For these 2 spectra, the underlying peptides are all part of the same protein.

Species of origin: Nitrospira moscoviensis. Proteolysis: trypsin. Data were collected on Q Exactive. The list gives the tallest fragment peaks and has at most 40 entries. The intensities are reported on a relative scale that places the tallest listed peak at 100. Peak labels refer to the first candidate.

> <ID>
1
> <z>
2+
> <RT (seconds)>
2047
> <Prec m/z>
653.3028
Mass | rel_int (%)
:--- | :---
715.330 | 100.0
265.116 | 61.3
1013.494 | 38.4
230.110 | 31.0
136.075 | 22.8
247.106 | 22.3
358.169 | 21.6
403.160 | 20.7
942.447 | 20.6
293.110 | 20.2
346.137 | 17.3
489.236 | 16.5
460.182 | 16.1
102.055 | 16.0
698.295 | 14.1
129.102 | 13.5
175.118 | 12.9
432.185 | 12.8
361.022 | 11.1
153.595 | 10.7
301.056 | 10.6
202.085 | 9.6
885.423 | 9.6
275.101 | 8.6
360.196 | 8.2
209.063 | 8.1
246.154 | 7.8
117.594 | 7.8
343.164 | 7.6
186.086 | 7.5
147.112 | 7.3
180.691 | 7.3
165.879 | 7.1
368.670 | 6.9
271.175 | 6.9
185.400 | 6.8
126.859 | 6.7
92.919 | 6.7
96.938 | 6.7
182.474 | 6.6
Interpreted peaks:
y1: 175.118
y2: 246.154
y3: 360.196
y4: 489.236
y6: 715.330
y6^2: 358.169
y8: 885.423
y9: 942.447
y10: 1013.494
b2: 293.110
y3-NH3: 343.164
y6-NH3: 698.295
b2-H2O: 275.101
b3-H2O: 346.137
b4-H2O: 403.160
b5-H2O: 460.182
a1: 102.055
a2: 265.116
NA internal: 186.086
Y immonium: 136.075
Proposed sequence: EYAGGLPEENAR (0.99)

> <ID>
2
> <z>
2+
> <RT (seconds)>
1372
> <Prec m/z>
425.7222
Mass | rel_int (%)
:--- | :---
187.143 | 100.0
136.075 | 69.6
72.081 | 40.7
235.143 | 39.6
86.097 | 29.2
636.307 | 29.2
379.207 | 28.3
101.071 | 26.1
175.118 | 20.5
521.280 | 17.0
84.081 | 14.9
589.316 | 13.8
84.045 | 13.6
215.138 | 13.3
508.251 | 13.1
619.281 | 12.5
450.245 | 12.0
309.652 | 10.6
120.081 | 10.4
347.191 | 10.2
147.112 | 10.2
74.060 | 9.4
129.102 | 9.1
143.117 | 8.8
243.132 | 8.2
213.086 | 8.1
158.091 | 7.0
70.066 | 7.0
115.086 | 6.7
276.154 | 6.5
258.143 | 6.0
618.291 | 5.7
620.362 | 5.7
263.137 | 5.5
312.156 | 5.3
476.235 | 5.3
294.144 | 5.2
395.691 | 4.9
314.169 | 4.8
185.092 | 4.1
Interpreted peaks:
y1: 175.118
y3: 379.207
y4: 508.251
y5: 636.307
b2: 215.138
y1-NH3: 158.091
y5-H2O: 618.291
y5-NH3: 619.281
y5-H2O^2: 309.652
a1: 74.060
a2: 187.143
E-H2O immonium: 84.045
L/I immonium: 86.097
Q immonium: 101.071
F immonium: 120.081
Proposed sequence: TLQEGFR (0.98)

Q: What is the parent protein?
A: Anthranilate phosphoribosyltransferase (trpD, A0A0K2GCM4).

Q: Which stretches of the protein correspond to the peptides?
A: EYAGGLPEENAR (263-274), TLQEGFR (307-313).

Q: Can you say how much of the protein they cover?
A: 19 of 341 residues (6%).